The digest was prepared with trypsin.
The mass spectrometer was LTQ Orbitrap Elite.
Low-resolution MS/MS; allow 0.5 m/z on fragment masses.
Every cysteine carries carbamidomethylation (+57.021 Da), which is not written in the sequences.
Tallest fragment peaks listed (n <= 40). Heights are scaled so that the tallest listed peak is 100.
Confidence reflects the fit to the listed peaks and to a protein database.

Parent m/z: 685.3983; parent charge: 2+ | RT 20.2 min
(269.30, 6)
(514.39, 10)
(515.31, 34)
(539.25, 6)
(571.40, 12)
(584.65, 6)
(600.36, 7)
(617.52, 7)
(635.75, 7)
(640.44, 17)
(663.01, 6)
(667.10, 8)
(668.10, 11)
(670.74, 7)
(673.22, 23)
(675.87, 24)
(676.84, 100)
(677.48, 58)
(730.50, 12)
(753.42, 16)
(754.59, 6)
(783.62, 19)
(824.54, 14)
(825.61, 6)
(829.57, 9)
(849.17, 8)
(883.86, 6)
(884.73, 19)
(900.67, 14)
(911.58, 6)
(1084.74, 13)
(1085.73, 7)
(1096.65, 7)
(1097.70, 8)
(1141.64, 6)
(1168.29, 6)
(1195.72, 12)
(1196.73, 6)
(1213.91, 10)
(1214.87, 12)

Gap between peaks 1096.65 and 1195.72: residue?
The match is valine (V): gap 99.07, residue mass 99.07.

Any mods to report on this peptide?
No.

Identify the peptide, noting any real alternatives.
  REALAVIASGQVR (confidence 0.99)

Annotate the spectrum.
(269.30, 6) b2-NH3
(514.39, 10) none
(515.31, 34) none
(539.25, 6) none
(571.40, 12) none
(584.65, 6) none
(600.36, 7) y6-NH3
(617.52, 7) y6
(635.75, 7) none
(640.44, 17) b6
(663.01, 6) none
(667.10, 8) none
(668.10, 11) none
(670.74, 7) none
(673.22, 23) none
(675.87, 24) none
(676.84, 100) p-H2O^2+
(677.48, 58) none
(730.50, 12) y7
(753.42, 16) b7
(754.59, 6) b7 isotope
(783.62, 19) none
(824.54, 14) b8
(825.61, 6) b8 isotope
(829.57, 9) y8
(849.17, 8) none
(883.86, 6) none
(884.73, 19) none
(900.67, 14) y9
(911.58, 6) b9
(1084.74, 13) y11
(1085.73, 7) y11 isotope
(1096.65, 7) b11
(1097.70, 8) none
(1141.64, 6) none
(1168.29, 6) none
(1195.72, 12) b12
(1196.73, 6) none
(1213.91, 10) y12
(1214.87, 12) none

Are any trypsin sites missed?
Yes; the enzyme missed 1, after R1.

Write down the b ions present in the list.
b6, b7, b8, b9, b11 and b12.